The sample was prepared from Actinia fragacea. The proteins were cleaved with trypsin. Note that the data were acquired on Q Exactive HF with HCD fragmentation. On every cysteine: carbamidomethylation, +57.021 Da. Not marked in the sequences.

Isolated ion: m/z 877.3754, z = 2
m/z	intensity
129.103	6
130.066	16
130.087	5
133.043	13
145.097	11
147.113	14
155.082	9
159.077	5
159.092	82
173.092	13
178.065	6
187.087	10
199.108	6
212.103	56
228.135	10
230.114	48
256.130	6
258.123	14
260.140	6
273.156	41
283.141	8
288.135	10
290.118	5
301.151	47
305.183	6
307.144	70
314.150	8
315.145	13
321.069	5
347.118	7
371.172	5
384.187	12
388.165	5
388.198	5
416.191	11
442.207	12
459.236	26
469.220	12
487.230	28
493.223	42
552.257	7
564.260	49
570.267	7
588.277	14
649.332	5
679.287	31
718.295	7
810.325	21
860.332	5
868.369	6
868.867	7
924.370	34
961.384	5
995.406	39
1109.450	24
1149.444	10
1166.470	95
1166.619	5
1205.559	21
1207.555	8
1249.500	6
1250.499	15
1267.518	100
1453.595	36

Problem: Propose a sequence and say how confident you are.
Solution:
1. ATGAWTGNANMDAWCK, probability 99%

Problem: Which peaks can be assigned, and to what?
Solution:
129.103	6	y1-H2O
130.066	16	?
130.087	5	y1-NH3
133.043	13	imm(C(cam))
145.097	11	a2
147.113	14	y1
155.082	9	b2-H2O
159.077	5	internal-TG
159.092	82	imm(W)
173.092	13	b2
178.065	6	?
187.087	10	?
199.108	6	?
212.103	56	b3-H2O
228.135	10	?
230.114	48	b3
256.130	6	?
258.123	14	internal-AW
260.140	6	internal-WT-CO
273.156	41	a4
283.141	8	b4-H2O
288.135	10	internal-WT
290.118	5	y2-NH3
301.151	47	b4
305.183	6	?
307.144	70	y2
314.150	8	?
315.145	13	internal-GAW
321.069	5	?
347.118	7	internal-WC
371.172	5	?
384.187	12	?
388.165	5	?
388.198	5	?
416.191	11	internal-TGAW
442.207	12	?
459.236	26	a5
469.220	12	b5-H2O
487.230	28	b5
493.223	42	y3
552.257	7	?
564.260	49	y4
570.267	7	b6-H2O
588.277	14	b6
649.332	5	?
679.287	31	y5
718.295	7	y12-H2O²⁺
810.325	21	y6
860.332	5	?
868.369	6	precursor-H2O²⁺
868.867	7	precursor-NH3²⁺
924.370	34	y7
961.384	5	?
995.406	39	y8
1109.450	24	y9
1149.444	10	y10-NH3
1166.470	95	y10
1166.619	5	?
1205.559	21	?
1207.555	8	?
1249.500	6	y11-H2O
1250.499	15	y11-NH3
1267.518	100	y11
1453.595	36	y12

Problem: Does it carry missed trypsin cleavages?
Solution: Missed cleavages: none.

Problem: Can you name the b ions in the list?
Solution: b2, b3, b4, b5 and b6.